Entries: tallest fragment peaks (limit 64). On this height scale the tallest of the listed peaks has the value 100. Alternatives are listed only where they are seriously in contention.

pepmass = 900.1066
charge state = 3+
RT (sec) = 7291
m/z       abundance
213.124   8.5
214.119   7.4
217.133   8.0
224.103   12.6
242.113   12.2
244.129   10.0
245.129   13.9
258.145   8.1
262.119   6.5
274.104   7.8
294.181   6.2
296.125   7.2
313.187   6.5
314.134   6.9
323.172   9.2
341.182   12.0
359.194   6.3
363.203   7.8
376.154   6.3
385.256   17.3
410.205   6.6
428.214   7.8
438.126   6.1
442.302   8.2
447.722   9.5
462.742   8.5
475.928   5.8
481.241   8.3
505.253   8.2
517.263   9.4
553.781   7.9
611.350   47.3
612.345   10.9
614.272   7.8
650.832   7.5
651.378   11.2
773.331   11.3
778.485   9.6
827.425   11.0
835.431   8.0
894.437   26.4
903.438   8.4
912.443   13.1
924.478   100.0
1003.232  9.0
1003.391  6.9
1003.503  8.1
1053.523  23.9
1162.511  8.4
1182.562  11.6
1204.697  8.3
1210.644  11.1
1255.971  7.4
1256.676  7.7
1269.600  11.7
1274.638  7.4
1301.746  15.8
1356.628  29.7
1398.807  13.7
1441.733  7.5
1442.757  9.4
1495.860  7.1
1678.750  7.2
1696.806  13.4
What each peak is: y8 at 924.478; y5 at 611.350; y12 at 1356.628; p-NH3^3+ at 894.437; y9 at 1053.523; y3 at 385.256; y16 at 1696.806; internal PGS-H2O at 224.103; internal PGS at 242.113; b4-H2O at 341.182; y11 at 1269.600; y10 at 1182.562; y7 at 827.425; internal GSV at 244.129; b6 at 517.263; y8^2+ at 462.742; b10 at 903.438; b3 at 258.145; b5-H2O at 428.214; internal SGE at 274.104; internal EPS-H2O at 296.125; internal EPS at 314.134; b4 at 359.194
Ranked matches:
1) SAVTSALSGEVPGSVSSEEPSEPEPLR (prob. 0.99)
Molecular formula: C113H184N30O46 | Precursor error: -0.0 ppm | Intensity explained: 54% | Bond coverage: 13 of 26 | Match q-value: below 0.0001 | Protein match: Uncharacterized protein (CT1940, Q8KB51) | Location: 503-529 | Organism: Chlorobaculum tepidum | Neutral mass: 2697.298 Da | Residues whose order the peaks leave open: S1-V3, S5-A6, L7-E10, P12-V15, S21-E22, P23-E24, P25-R27

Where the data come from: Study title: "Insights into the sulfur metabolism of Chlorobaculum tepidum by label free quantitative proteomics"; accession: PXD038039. The sample was prepared from Chlorobaculum tepidum TLS. The peptides result from digestion with trypsin. How were the ions fragmented? By HCD.